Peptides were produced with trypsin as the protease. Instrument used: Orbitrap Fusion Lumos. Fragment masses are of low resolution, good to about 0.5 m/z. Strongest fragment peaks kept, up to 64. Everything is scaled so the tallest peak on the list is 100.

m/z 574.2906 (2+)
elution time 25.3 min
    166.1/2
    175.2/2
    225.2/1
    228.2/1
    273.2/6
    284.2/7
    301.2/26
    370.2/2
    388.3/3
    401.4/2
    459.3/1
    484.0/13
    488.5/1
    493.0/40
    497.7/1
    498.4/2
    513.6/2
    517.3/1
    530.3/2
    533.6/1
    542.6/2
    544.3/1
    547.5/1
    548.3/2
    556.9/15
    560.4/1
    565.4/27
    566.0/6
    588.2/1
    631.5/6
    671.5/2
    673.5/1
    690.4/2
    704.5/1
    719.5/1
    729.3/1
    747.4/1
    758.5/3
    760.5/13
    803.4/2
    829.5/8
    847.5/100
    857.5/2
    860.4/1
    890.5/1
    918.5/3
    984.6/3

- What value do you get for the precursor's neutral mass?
  From (m/z − 1.00728) × 2 we get 1146.567 Da.

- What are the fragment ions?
  631.5 -> y(5); 760.5 -> y(6) +E; 847.5 -> y(7) +S; 984.6 -> y(8) +H; 493.0 -> y(8)^2; 301.2 -> b(2) +YH; 388.3 -> b(3) +S; 829.5 -> y(7)-H2O; 484.0 -> y(8)-H2O^2; 284.2 -> b(2)-NH3; 273.2 -> a(2); 565.4 -> precursor-H2O^2

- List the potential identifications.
  * YHSETELLR [99%]